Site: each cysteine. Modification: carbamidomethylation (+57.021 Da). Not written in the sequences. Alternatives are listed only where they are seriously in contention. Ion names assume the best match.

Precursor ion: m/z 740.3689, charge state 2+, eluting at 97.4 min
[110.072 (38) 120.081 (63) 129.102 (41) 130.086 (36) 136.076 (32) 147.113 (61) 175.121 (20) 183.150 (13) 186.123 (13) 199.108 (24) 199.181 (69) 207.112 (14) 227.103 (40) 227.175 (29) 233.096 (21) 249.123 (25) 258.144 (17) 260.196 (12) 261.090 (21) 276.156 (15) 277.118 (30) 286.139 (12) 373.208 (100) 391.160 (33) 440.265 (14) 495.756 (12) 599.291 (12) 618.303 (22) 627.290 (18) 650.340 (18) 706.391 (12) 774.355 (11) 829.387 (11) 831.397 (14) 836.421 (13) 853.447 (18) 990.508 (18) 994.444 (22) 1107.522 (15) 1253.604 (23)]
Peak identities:
- 147.113: y(1) +K
- 276.156: y(2) +E
- 373.208: y(3) +P
- 853.447: y(7)
- 990.508: y(8) +H
- 495.756: y(8) 2+
- 277.118: b(2) +FE
- 391.160: b(3) +N
- 627.290: b(5) +VH
- 774.355: b(6) +F
- 994.444: b(8) +GY
- 1107.522: b(9) +L
- 129.102: y(1)-H2O
- 130.086: y(1)-NH3
- 258.144: y(2)-H2O
- 836.421: y(7)-NH3
- 249.123: a(2)
- 599.291: a(5)
- 199.108: PE-CO internal
- 227.103: PE internal
- 110.072: Imm-H
- 120.081: Imm-F
- 136.076: Imm-Y
Possible sequences:
#1 FENVHFGYLPEK: very high, 99%
Modifications: none
Chemical formula: C71H98N16O19
Mass error: +2.6 ppm
Backbone bonds with an ion: 9 of 11
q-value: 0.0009
Observed mass: 1478.723 Da
Order not shown by the fragments: F1-E2, G7-Y8

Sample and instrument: Species in the dataset: Caenorhabditis elegans and Homo sapiens. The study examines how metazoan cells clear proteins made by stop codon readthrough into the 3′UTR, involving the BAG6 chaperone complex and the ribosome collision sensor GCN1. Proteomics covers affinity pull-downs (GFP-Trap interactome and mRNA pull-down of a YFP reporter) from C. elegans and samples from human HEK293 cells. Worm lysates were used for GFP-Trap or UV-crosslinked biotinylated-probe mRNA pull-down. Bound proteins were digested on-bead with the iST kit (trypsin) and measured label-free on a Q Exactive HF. Protein digestion was performed with trypsin. Spectra were acquired by HCD fragmentation; the instrument was Q Exactive HF.